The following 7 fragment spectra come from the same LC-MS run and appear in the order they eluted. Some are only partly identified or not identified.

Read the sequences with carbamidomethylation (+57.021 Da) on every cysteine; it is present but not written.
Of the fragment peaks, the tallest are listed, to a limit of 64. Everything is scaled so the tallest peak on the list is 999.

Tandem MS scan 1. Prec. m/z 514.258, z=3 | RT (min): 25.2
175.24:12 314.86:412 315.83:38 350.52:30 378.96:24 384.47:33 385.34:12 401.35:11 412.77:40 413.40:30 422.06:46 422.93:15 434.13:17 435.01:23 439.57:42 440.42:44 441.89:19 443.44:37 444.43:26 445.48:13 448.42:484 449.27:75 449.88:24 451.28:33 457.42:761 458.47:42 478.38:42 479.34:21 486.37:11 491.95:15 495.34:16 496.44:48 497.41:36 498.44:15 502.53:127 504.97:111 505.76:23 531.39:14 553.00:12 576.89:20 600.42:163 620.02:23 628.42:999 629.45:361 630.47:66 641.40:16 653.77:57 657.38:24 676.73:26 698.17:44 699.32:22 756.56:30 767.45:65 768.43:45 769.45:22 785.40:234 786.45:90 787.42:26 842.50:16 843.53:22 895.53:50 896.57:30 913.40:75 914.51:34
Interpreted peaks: 628.42 y6, 314.86 y6^2+, 756.56 y8, 378.96 y8^2+, 843.53 y9, 785.40 b8, 913.40 b10, 457.42 b10^2+, 448.42 b10-H2O^2+, 629.45 y6 13C, 786.45 b8 13C, 914.51 b10 13C
Sequence: KPGNN(+0.98)EGSGAPSPLSK
ID confidence: 50%
Next best: KPGN(+0.98)NEGSGAPSPLSK (40%)

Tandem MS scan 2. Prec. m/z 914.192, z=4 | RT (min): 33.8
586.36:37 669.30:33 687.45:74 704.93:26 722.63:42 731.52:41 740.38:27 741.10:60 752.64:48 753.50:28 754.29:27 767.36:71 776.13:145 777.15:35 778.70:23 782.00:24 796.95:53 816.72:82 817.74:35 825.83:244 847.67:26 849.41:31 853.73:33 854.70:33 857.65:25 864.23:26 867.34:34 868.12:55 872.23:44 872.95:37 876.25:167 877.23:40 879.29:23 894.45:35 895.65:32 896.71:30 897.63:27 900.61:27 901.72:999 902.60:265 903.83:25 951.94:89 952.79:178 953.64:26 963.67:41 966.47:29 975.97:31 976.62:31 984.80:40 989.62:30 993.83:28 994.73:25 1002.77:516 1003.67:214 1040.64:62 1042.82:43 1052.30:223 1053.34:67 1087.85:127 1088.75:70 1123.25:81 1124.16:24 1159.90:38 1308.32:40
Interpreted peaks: 901.72 y17^2+, 951.94 y18^2+, 1002.77 y19^2+, 1052.30 y20^2+, 1087.85 y21^2+, 1123.25 y22^2+, 586.36 b5, 687.45 b6, 1040.64 b9, 776.13 b15^2+, 825.83 b16^2+, 876.25 b17^2+, 894.45 b8-H2O
Sequence: KAQEETPQQPEAAAAVTTPVTPAGHSHPETNSNEK at M+1
ID confidence: 55%
Next best: KAQEETPQQPEAAAAVTTPVTPAGHSHPETNSN(+0.98)EK (15%); KAQEETPQQPEAAAAVTTPVTPAGHSHPETN(+0.98)SNEK (15%)

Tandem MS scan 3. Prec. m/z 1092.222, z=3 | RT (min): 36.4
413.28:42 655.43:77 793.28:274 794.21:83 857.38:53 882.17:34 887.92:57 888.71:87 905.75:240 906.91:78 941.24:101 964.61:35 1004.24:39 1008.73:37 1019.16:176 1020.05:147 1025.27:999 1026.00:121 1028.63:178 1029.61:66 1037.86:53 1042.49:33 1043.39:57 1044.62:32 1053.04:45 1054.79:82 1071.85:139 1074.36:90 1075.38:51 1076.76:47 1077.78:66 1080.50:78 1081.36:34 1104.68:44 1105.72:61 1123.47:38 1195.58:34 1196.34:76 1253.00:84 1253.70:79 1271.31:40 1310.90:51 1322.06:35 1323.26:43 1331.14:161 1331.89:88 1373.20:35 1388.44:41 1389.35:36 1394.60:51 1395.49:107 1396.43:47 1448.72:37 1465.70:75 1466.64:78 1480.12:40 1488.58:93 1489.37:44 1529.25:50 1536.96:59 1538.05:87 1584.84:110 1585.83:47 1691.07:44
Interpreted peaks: 655.43 y7, 1104.68 y11, 1584.84 y16, 793.28 y16^2+, 905.75 y18^2+, 941.24 y19^2+, 1076.76 y22^2+, 1195.58 y24^2+, 1253.00 y25^2+, 1331.14 y27^2+, 1388.44 y28^2+, 1488.58 y30^2+, 1536.96 y31^2+, 1025.27 y31^3+, 1123.47 b11, 1465.70 b15, 1310.90 b26^2+, 1448.72 b15-NH3, 1466.64 b15 13C, 1585.83 y16 13C
Sequence: TTPAENGVN(+0.98)HTASLAPKPPSQAPHSQPAPGSVK
ID confidence: 35%
Next best: TTPAEN(+0.98)GVNHTASLAPKPPSQAPHSQPAPGSVK (35%)

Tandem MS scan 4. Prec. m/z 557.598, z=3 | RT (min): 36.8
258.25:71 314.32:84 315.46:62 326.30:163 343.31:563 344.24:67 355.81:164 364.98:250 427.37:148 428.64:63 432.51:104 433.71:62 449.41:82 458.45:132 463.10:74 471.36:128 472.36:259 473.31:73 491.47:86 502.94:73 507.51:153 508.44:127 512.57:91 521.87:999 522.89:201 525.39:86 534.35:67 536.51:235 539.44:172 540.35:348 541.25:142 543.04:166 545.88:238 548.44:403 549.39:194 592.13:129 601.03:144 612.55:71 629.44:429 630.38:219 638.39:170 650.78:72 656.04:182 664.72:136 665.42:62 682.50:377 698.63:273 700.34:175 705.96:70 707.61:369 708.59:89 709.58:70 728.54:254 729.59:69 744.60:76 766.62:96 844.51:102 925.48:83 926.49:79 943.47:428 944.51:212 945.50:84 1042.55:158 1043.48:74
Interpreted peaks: 343.31 y3, 471.36 y4, 629.44 y6, 728.54 y7, 364.98 y7^2+, 707.61 y14^2+, 258.25 b2, 844.51 b8, 943.47 b9, 472.36 b9^2+, 1042.55 b10, 521.87 b10^2+, 601.03 b12^2+, 326.30 y3-NH3, 540.35 y5-H2O, 491.47 y10-H2O^2+, 525.39 b5-H2O, 925.48 b9-H2O, 548.44 b11-H2O^2+, 656.04 b13-H2O^2+, 541.25 y5-H2O 13C, 630.38 y6 13C, 729.59 y7 13C, 944.51 b9 13C, 1043.48 b10 13C
Sequence: AWGNNQ(+0.98)DGVVASQPAR
ID confidence: 45%
Next best: AWGNN(+0.98)QDGVVASQPAR (25%); AWGN(+0.98)NQDGVVASQPAR (25%)

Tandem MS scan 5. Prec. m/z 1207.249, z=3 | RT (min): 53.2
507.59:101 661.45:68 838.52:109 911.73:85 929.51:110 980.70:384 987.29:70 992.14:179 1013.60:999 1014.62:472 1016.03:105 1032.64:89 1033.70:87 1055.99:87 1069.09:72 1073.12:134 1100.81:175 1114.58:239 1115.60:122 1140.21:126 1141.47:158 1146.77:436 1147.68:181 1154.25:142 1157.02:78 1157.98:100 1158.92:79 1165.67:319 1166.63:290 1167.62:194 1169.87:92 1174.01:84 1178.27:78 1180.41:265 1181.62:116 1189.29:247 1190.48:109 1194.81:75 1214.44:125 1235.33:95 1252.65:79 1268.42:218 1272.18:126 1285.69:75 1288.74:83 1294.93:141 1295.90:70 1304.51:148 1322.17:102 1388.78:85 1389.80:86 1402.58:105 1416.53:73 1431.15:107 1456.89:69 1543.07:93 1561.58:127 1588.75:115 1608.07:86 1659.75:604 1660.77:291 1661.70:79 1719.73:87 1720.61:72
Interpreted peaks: 661.45 y7, 1013.60 y11, 507.59 y11^2+, 1114.58 y12, 1288.74 y14, 980.70 y21^2+, 1016.03 y22^2+, 1561.58 y34^2+, 1402.58 b15, 1588.75 b17, 1659.75 b18, 1165.67 b25^2+, 1416.53 y31-H2O^2+, 1157.02 b25-H2O^2+, 1014.62 y11 13C, 1115.60 y12 13C, 1660.77 b18 13C
Sequence: VGIVEPSSATSGDSDDAAPSSSSILSSTPPSASTSPAAK at M+1
ID confidence: 90%
Elemental formula: C149H244N40O64
Calculated monoisotopic mass: 3617.7068 Da

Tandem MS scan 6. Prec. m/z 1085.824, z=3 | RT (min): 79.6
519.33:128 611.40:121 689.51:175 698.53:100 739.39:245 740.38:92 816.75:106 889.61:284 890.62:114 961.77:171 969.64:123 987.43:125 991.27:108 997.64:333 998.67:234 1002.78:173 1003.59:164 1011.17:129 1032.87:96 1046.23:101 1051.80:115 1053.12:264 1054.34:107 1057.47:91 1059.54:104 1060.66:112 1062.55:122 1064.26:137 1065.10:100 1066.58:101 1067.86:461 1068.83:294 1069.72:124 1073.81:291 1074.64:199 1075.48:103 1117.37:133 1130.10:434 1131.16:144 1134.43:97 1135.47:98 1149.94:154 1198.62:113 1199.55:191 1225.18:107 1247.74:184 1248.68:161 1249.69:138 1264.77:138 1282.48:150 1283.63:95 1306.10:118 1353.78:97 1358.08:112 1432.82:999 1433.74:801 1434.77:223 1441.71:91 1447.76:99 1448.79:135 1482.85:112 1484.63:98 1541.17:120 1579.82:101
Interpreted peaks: 611.40 y5, 698.53 y6, 997.64 y9, 1135.47 y20^2+, 987.43 b9, 1247.74 b11, 1447.76 b13, 1130.10 b20^2+, 1066.58 y10-H2O, 969.64 y17^2+ or b9-H2O, 1199.55 y11 or y21^2+, 998.67 y9 13C, 1248.68 b11 13C
Sequence: MPDQISVSEFIAETTEDYN(+0.98)SPTTSSFTTR
ID confidence: 45%
Next best: MPDQ(+0.98)ISVSEFIAETTEDYNSPTTSSFTTR (15%)

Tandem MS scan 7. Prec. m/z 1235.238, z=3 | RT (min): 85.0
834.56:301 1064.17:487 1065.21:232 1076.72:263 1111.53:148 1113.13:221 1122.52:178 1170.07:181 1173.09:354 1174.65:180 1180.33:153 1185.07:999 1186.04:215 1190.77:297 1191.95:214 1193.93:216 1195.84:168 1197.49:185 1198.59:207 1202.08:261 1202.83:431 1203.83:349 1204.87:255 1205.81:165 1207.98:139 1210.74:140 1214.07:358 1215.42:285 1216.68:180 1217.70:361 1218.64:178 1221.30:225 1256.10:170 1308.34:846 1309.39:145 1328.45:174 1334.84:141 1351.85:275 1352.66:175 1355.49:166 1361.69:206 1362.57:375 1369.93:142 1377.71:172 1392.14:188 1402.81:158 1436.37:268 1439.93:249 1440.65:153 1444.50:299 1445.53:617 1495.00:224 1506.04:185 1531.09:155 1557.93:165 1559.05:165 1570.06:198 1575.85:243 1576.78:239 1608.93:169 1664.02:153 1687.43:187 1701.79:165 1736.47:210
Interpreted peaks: 834.56 y8, 1076.72 y10, 1664.02 y16, 1064.17 y21^2+, 1351.85 y26^2+, 1362.57 b11, 1214.07 b22^2+, 1608.93 b29^2+, 1736.47 b32^2+, 1575.85 y15-NH3, 1216.68 b10-NH3, 1369.93 b25-H2O^2+
Sequence: IFN(+0.98)PDQVWMTETIGDSGFADSNSLEITDMGVVGR at M+1
ID confidence: 25%
Next best: IFNPDQVWMTETIGDSGFADSN(+0.98)SLEITDMGVVGR at M+1 (15%); IFNPDQ(+0.98)VWMTETIGDSGFADSNSLEITDMGVVGR at M+1 (5%)

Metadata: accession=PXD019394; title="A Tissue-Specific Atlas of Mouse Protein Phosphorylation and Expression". Species of origin: Mus musculus. The sample: run type: fraction series; material: brain; extract: whole proteome, in-gel tryptic digest; fraction: 4. The peptides result from digestion with trypsin. The measurements used LTQ Orbitrap as the mass spectrometer and CID for fragmentation. Fragment m/z values are accurate only to about 0.5.